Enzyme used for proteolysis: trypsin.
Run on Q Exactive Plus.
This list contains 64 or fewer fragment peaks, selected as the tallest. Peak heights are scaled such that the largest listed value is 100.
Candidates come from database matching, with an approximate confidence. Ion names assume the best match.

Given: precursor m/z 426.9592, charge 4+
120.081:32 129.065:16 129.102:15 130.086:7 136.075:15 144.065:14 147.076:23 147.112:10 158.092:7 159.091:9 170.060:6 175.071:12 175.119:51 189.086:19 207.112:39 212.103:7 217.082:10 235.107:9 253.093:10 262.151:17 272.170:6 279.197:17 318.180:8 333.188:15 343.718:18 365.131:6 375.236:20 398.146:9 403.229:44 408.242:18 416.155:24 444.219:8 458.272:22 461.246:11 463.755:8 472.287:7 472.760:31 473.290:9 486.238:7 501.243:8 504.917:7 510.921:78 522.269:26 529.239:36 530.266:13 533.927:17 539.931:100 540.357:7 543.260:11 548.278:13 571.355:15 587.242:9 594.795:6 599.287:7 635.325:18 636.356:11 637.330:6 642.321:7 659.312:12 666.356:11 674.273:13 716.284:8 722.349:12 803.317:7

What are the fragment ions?
y1 +R at 175.12 | y4²⁺ +LLR at 279.20 | y5²⁺ +E at 343.72 | y6²⁺ +E at 408.24 | y7²⁺ +E at 472.76 | y9²⁺ +ED at 594.80 | y10²⁺ +E at 659.31 | y12³⁺ +GR at 510.92 | y13³⁺ +S at 539.93 | b2 +SS at 175.07 | y1-NH3 at 158.09 | y4-NH3 at 540.36 | y7-H2O²⁺ at 463.76 | a2 at 147.08

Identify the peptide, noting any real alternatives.
SSGREEDEEELLRR (confidence 0.99)

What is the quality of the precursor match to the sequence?
Computed m/z 426.9591, giving +0.1 ppm error.

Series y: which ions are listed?
y1, y4, y5, y6, y7, y9, y10, y12 and y13.

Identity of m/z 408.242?
The ion observed at m/z 408.242 is y6²⁺. It represents the last 6 residues (EELLRR), charge 2+.